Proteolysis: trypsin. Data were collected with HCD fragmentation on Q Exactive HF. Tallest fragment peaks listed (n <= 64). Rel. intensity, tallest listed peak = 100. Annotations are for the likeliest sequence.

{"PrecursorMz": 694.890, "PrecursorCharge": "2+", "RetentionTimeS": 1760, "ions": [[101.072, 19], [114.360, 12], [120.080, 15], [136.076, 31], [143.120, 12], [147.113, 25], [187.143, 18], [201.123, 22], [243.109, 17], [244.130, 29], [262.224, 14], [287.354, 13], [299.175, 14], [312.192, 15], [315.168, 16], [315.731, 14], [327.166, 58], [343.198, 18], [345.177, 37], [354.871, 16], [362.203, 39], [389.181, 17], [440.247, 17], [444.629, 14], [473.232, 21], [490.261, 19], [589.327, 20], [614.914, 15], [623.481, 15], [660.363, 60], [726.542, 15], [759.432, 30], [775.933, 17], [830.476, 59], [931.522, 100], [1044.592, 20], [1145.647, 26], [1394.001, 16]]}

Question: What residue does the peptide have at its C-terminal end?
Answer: Lysine, i.e. K.

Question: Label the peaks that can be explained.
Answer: 101.072 -> imm Q | 147.113 -> y1 | 201.123 -> int VT | 243.109 -> int QN | 244.130 -> b3 | 327.166 -> b4-H2O | 343.198 -> int TAVA | 345.177 -> b4 | 362.203 -> y3 | 440.247 -> b5-H2O | 473.232 -> y4-NH3 | 490.261 -> y4 | 589.327 -> y5 | 660.363 -> y6 | 759.432 -> y7 | 830.476 -> y8 | 931.522 -> y9 | 1044.592 -> y10 | 1145.647 -> y11

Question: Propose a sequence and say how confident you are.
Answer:
* SGVTLTAVAVQNTK (prob. 99%)

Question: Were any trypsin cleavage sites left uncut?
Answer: None present.

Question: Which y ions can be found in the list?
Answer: y1, y3, y4, y5, y6, y7, y8, y9, y10 and y11.